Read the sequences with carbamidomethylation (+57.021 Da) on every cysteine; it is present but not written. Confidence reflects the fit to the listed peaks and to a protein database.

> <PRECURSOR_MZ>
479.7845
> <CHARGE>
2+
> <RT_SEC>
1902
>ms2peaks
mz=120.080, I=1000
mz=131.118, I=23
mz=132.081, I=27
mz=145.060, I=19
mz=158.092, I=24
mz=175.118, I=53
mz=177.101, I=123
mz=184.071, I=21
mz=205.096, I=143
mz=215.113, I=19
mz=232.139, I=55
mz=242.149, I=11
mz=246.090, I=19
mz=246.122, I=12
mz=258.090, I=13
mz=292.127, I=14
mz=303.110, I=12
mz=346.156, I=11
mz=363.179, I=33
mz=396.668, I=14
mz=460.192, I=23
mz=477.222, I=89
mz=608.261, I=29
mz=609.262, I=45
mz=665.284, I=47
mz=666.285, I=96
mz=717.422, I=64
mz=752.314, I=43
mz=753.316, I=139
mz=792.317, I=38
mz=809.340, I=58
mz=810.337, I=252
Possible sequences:
* IQSAVATLR, probability 0.90
Modifications: none
Chemical formula: C41H75N13O13
Bond coverage: 2 of 8
From protein: Serine hydroxymethyltransferase, cytosolic (Shmt1, P50431)
Position in protein: 452-460
Taxon: Mus musculus
Observed mass: 957.554 Da
Peak identities: 175.118 is y1, 717.422 is y7, 242.149 is b2, 158.092 is y1-NH3
Probable co-eluting peptide: FGSGMNMGR (2+), giving 205.096 is b2, 232.139 is y2, 292.127 is b3, 363.179 is y3, 477.222 is y4, 608.261 is y5, 665.284 is y6, 752.314 is y7, 809.340 is y8

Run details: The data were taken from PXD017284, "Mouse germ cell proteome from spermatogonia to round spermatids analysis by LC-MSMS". The sample was obtained from Mus musculus. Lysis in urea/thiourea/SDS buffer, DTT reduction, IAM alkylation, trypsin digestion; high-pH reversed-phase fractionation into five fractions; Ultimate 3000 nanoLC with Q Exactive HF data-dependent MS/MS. The sample: material: male germ cells; fraction: fraction 4. Peptides were generated by digestion with trypsin. Peptides were fragmented with HCD and the spectra were recorded on Q Exactive HF.